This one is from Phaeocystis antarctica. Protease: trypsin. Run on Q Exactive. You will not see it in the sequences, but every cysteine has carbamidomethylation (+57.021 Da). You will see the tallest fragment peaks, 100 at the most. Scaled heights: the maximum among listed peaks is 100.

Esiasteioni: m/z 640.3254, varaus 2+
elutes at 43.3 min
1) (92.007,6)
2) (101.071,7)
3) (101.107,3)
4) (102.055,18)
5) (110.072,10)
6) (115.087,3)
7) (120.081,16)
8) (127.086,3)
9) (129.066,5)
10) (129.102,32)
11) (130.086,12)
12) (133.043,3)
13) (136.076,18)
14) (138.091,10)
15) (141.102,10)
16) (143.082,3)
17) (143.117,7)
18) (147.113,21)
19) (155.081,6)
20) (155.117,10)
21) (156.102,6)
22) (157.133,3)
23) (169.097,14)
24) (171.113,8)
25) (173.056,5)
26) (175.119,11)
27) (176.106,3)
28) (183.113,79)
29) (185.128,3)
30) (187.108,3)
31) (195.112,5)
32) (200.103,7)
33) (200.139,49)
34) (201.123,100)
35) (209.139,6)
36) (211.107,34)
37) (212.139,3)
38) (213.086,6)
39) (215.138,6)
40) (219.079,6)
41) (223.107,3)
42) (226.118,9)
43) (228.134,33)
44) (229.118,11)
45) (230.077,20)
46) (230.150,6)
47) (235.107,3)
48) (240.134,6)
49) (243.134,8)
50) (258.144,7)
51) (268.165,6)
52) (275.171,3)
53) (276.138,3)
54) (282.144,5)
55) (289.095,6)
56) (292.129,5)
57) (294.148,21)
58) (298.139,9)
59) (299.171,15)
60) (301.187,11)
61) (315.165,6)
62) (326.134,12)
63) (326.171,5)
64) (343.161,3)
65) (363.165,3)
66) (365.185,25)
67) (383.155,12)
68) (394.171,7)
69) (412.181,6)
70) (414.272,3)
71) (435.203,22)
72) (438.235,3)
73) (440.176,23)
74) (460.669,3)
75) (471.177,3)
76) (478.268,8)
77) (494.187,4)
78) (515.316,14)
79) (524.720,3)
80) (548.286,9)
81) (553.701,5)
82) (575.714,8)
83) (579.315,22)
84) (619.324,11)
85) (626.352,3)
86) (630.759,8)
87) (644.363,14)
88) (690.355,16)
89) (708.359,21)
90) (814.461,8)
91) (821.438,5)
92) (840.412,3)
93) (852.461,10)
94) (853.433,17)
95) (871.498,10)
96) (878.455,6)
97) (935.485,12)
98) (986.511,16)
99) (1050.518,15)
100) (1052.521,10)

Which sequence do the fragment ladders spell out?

Charge 2+ and m/z 640.3254 put the neutral mass of the precursor at 1278.636 Da.

y series, reading in from the C-terminus, initial value water plus a proton (19.018):
y1 147.113: +128.095 = K
y2 275.171: +128.058 = Q
y3 435.203: +160.032 = C(+57.02)
y4 548.286: +113.083 = L/I
y5 619.324: +71.038 = A
y6 690.355: +71.031 = A
y7 853.433: +163.078 = Y
y9 1052.521: +199.088 = possibly A + Q (order not shown)
Last y ion to whole peptide (MH+): 227.12 = possibly A + R, or L/I + N, or Q + V (order not shown)

b series from the N-terminal end, starting value H+ (1.007):
b2 228.134: +227.127 = possibly A + R, or L/I + N, or Q + V (order not shown)
b3 299.171: +71.037 = A

Between the cleavages of b 299.171 and y 853.433, by the precursor mass: 128.05 = Q

From these steps alone: [227.127 Da]AQYAALCQK. Mass does not tell L from I, so L stands for either.

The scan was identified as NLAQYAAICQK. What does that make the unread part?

NL weighs 227.127, for the gap of 227.127.
Calculated mass 1278.639 Da; observed 1278.636 Da.

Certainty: high, 99%
Explained peaks: imm Q (101.071), imm K (101.107), y1-H2O (129.102), y1-NH3 (130.086), imm C(cam) (133.043), imm Y (136.076), y1 (147.113), a2 (200.139), b2-NH3 (211.107), b2 (228.134), y2-NH3 (258.144), y2 (275.171), b3-NH3 (282.144), b3 (299.171), AQY internal (363.165), y3 (435.203), y4 (548.286), y5 (619.324), y6 (690.355), y7 (853.433), y9 (1052.521)